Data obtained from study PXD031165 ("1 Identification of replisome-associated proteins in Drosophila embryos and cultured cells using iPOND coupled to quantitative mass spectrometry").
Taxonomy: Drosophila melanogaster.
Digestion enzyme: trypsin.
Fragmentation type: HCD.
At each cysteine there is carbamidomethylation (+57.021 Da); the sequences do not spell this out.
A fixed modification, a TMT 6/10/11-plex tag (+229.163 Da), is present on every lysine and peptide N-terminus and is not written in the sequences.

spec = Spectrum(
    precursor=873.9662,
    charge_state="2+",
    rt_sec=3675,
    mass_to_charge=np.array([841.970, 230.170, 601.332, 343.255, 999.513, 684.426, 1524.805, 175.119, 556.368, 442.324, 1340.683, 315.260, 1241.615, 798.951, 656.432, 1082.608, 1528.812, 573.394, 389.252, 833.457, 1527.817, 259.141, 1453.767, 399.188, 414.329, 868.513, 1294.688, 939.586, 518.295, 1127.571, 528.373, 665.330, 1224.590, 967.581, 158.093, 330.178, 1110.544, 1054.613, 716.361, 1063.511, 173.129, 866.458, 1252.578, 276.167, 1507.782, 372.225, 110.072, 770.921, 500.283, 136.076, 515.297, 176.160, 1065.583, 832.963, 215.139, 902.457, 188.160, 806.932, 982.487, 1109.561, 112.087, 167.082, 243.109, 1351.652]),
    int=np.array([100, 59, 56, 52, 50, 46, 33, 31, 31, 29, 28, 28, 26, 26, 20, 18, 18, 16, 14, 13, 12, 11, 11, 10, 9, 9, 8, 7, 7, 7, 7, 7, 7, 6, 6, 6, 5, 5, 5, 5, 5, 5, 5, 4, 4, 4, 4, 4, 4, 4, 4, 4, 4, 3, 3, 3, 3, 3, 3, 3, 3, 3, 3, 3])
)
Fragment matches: 175.119 [y1], 276.167 [y2], 389.252 [y3], 518.295 [y4], 665.330 [y5], 1063.511 [y9], 343.255 [b1], 442.324 [b2], 556.368 [b3], 684.426 [b4], 868.513 [b6], 967.581 [b7], 1082.608 [b8], 158.093 [y1-NH3], 259.141 [y2-NH3], 372.225 [y3-NH3], 500.283 [y4-H2O], 601.332 [y5-CH4SO], 716.361 [y6-CH4SO], 902.457 [y8-CH4SO], 999.513 [y9-CH4SO], 1127.571 [y10-CH4SO], 1241.615 [y11-CH4SO], 1065.583 [b8-NH3], 1294.688 [b10-CH4SO], 1340.683 [b10-H2O], 1453.767 [b11-H2O], 315.260 [a1], 414.329 [a2], 528.373 [a3], 656.432 [a4], 939.586 [a7], 1054.613 [a8], 841.970 [p-CH4SO(2+)], 399.188 [internal PSVD], 112.087 [R-NH3 immonium], 230.170 [cleaved tag]
Shortlist:
1) LVNQPSVDM[Oxidation]ELTR (confidence 99%)
Mods: oxidation on M9
Theoretical neutral mass: 1745.9185 Da
Precursor mass error: -0.4 ppm
Explained intensity: 78%
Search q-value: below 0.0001
Protein's organism: Drosophila melanogaster
Observed mass: 1745.918 Da